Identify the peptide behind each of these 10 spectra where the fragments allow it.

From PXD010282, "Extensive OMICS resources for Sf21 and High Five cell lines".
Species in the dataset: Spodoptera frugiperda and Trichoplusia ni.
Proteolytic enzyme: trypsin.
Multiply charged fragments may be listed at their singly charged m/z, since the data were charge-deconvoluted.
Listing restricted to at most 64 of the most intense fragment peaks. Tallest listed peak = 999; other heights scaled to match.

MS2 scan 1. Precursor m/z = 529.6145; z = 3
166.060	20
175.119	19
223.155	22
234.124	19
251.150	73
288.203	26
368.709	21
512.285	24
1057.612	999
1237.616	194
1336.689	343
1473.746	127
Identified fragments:
- y1 +R, 175.119
- y2 +L, 288.203
- y5^2 +YRE, 368.709
- y10, 1237.616
- y11 +V, 1336.689
- y12 +H, 1473.746
- b2 +LH, 251.150
- a2, 223.155
Candidate peptides:
1. LHVGSVEEYRELR (high)
Formula: C69H111N21O22
Calculated mass: 1585.8213 Da
Organism: Trichoplusia ni

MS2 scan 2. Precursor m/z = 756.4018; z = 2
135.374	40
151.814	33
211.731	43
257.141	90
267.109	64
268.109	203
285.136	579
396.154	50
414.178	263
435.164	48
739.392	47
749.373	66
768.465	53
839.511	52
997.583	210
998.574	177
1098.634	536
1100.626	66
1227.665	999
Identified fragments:
- y7, 768.465
- y8 +A, 839.511
- y10 +GT, 997.583
- y11 +T, 1098.634
- y12 +E, 1227.665
- b2 +FH, 285.136
- b3 +E, 414.178
- a2, 257.141
- int. HE, 267.109
Candidate peptides:
1. FHETGTAVVIQGPR (fairly high)
Formula: C67H106N20O20
Calculated mass: 1510.7892 Da
Organism: Trichoplusia ni

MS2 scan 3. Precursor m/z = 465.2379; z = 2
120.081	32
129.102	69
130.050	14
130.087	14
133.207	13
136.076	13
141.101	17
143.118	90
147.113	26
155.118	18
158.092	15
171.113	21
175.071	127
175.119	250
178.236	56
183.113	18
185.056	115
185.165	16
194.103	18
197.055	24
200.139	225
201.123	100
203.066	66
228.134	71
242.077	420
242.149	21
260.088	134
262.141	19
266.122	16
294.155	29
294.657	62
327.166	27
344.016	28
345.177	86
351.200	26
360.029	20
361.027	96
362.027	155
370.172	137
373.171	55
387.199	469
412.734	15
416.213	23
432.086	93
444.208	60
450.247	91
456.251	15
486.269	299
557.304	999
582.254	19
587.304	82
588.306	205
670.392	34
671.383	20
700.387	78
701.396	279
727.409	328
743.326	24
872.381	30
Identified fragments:
- y1 +R, 175.119
- y3 +PD, 387.199
- y4 +V, 486.269
- y5 +A, 557.304
- y6 +L, 670.392
- y7 +G, 727.409
- b2 +DS, 203.066
- b3 +G, 260.088
- b4 +L, 373.171
- b5 +A, 444.208
- y1-NH3, 158.092
- y3-NH3, 370.172
- b2-H2O, 185.056
- b3-H2O, 242.077
- a2, 175.071
- a4, 345.177
- a5, 416.213
- int. GL-CO, 143.118
- int. GL, 171.113
- int. GLA, 242.149
Candidate peptides:
1. DSGLAVPDR (high)
Formula: C38H64N12O15
Calculated mass: 928.4614 Da
Organism: Trichoplusia ni

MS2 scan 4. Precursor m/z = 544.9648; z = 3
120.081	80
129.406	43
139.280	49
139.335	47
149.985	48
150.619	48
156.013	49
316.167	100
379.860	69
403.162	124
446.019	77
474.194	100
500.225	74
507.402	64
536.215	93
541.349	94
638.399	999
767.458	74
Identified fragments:
- y5, 541.349
- y6 +P, 638.399
Candidate peptides:
1. TYTLMGTVGAPGLVPR (low)

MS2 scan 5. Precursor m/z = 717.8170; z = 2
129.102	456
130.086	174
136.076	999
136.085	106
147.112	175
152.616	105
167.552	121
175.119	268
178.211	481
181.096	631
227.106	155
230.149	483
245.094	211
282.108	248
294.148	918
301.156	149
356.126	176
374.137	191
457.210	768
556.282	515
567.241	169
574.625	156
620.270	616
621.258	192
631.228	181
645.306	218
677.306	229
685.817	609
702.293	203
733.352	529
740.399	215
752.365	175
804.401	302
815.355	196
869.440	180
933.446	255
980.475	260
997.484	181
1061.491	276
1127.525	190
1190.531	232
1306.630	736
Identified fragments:
- y1 +K, 147.112
- y2 +M(ox), 294.148
- y3 +Y, 457.210
- y4 +Y, 620.270
- y5 +I, 733.352
- y6 +A, 804.401
- y7 +E, 933.446
- y8 +Q, 1061.491
- y9 +E, 1190.531
- b2 +M(ox)P, 245.094
- b3 +E, 374.137
- b5 +QE, 631.228
- b7 +AI, 815.355
- y1-H2O, 129.102
- y1-NH3, 130.086
- y2-CH4SO, 230.149
- y6-CH4SO, 740.399
- y7-CH4SO, 869.440
- b2-CH4SO, 181.096
- b3-H2O, 356.126
- b5-CH4SO, 567.241
- prec-CH4SO^2, 685.817
- Y immonium, 136.076
Candidate peptides:
1. M(ox)PEQEAIYYM(ox)K (high)
Formula: C63H95N13O21S2
Calculated mass: 1433.6207 Da

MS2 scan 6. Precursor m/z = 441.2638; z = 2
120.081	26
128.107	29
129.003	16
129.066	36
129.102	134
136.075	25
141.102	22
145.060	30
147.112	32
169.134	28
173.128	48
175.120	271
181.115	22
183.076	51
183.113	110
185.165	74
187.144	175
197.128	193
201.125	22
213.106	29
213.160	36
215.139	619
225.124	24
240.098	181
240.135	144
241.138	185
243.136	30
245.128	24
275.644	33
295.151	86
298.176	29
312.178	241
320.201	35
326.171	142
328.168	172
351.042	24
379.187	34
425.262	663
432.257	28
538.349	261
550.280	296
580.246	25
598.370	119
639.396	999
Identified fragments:
- y1 +R, 175.120
- y2 +H, 312.178
- y3 +I, 425.262
- y4 +I, 538.349
- y5 +T, 639.396
- y5^2, 320.201
- b2 +EI, 243.136
- y2-NH3, 295.151
- b2-H2O, 225.124
- b3-H2O, 326.171
- a2, 215.139
- prec-H2O^2, 432.257
Candidate peptides:
1. EITIIHR (fairly high)
Formula: C39H68N12O11
Calculated mass: 880.5131 Da

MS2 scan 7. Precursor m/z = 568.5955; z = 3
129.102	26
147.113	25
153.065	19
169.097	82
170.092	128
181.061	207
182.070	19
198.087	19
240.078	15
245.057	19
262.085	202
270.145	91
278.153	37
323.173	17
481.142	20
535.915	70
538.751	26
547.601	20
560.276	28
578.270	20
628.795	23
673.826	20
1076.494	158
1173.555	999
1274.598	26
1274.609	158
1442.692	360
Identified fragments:
- y1 +K, 147.113
- y2 +M, 278.153
- y9, 1076.494
- y9^2, 538.751
- y10 +P, 1173.555
- y11 +T, 1274.609
- y13 +PA, 1442.692
- b2 +NM(ox), 262.085
- y1-H2O, 129.102
- y11-H2O^2, 628.795
- b2-CH4SO, 198.087
- b2-NH3, 245.057
- int. PA, 169.097
- int. PAT, 270.145
Candidate peptides:
1. NM(ox)PATPPTADREEMK (fairly high)
Formula: C69H114N20O26S2
Calculated mass: 1702.7655 Da

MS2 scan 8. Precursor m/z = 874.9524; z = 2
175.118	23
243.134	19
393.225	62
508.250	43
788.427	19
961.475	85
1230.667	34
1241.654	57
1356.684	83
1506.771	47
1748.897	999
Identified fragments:
- y1 +R, 175.118
- y3 +FA, 393.225
- y4 +D, 508.250
- y9, 961.475
- y11 +LR, 1230.667
- y13 +FE, 1506.771
- b2 +LE, 243.134
- b6, 788.427
- b11, 1241.654
- b12 +D, 1356.684
- prec, 1748.897
Candidate peptides:
1. LEFELRPGALDDFAR (fairly high)
Formula: C79H121N21O24
Calculated mass: 1747.8893 Da
Organism: Trichoplusia ni

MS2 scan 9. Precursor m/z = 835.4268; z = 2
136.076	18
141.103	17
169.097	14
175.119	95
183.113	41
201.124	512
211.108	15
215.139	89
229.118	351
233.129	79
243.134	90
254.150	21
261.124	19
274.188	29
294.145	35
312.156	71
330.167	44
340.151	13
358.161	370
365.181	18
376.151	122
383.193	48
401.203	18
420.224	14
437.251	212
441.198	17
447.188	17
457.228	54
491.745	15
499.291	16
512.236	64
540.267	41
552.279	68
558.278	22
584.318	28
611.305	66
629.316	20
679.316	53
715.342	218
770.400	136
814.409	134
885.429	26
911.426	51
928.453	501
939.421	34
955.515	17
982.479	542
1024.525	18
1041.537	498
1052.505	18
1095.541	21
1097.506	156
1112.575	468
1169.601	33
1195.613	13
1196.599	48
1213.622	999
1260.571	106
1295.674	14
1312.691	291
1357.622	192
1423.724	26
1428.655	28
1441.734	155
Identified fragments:
- y1 +R, 175.119
- y2 +V, 274.188
- y3 +Y, 437.251
- y4 +D, 552.279
- y5 +Y, 715.342
- y6 +V, 814.409
- y7 +N, 928.453
- y8 +L, 1041.537
- y9 +A, 1112.575
- y10 +T, 1213.622
- y11 +V, 1312.691
- y12 +E, 1441.734
- b2 +DI, 229.118
- b3 +E, 358.161
- b4 +V, 457.228
- b5 +T, 558.278
- b6 +A, 629.316
- b9 +LNV, 955.515
- y3-NH3, 420.224
- y7-NH3, 911.426
- y9-NH3, 1095.541
- y10-H2O, 1195.613
- y10-NH3, 1196.599
- y11-NH3, 1295.674
- y12-H2O, 1423.724
- b2-H2O, 211.108
- b3-H2O, 340.151
- b5-H2O, 540.267
- b6-H2O, 611.305
- a2, 201.124
- a3, 330.167
- int. IE-CO, 215.139
- int. IE, 243.134
- int. EVTA, 401.203
- Y immonium, 136.076
Candidate peptides:
1. DIEVTALNVYDYVR (high)
Formula: C75H116N18O25
Calculated mass: 1668.8359 Da

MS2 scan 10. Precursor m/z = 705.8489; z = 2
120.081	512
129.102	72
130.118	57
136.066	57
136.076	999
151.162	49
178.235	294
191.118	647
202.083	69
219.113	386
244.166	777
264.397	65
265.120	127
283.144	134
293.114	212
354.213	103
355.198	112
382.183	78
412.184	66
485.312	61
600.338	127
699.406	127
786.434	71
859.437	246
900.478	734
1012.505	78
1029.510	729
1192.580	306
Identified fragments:
- y2 +PK, 244.166
- y4 +LQ, 485.312
- y5 +D, 600.338
- y6 +V, 699.406
- y7 +S, 786.434
- y8 +N, 900.478
- y9 +E, 1029.510
- y10 +Y, 1192.580
- b2 +AF, 219.113
- b3 +Y, 382.183
- y1-H2O, 129.102
- y3-H2O, 354.213
- y3-NH3, 355.198
- y9-NH3, 1012.505
- a2, 191.118
- int. NS, 202.083
- int. YE-CO, 265.120
- int. YE, 293.114
- F immonium, 120.081
- Y immonium, 136.076
Candidate peptides:
1. AFYENSVDLQPK (high)
Formula: C64H95N15O21
Calculated mass: 1409.6827 Da